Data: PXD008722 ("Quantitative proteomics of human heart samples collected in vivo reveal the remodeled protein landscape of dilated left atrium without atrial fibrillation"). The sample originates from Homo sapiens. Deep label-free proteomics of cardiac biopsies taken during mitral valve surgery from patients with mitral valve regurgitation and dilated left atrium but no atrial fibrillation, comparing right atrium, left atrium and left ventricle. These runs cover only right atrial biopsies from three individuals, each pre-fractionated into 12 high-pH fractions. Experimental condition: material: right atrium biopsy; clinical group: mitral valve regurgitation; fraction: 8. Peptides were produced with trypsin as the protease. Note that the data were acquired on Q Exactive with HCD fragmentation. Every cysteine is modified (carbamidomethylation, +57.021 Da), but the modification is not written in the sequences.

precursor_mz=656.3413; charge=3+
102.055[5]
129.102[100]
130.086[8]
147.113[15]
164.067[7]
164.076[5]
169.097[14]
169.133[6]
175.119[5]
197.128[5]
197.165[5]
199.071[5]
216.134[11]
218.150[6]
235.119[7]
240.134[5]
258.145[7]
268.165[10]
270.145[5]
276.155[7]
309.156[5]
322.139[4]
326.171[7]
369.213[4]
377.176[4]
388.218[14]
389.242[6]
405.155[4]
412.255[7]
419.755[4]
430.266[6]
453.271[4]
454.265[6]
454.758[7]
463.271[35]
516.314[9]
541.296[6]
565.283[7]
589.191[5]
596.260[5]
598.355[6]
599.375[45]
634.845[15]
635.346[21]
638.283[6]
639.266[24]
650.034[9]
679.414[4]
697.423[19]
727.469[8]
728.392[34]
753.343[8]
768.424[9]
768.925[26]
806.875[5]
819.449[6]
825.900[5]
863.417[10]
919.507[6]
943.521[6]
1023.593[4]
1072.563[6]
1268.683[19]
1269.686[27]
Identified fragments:
147.113,y1
218.150,y2
806.875,y14²⁺
863.417,y15²⁺
825.900,b14²⁺
129.102,y1-H2O
130.086,y1-NH3
169.133,b3-H2O²⁺
102.055,imm E
Best hit: KIIKDGEQ[Deamidated]HEDLNEVAK
Match probability: 0.35
Not ruled out: KIIKDGEQHEDLN[Deamidated]EVAK, probability 0.35
Observed mass: 1966.002 Da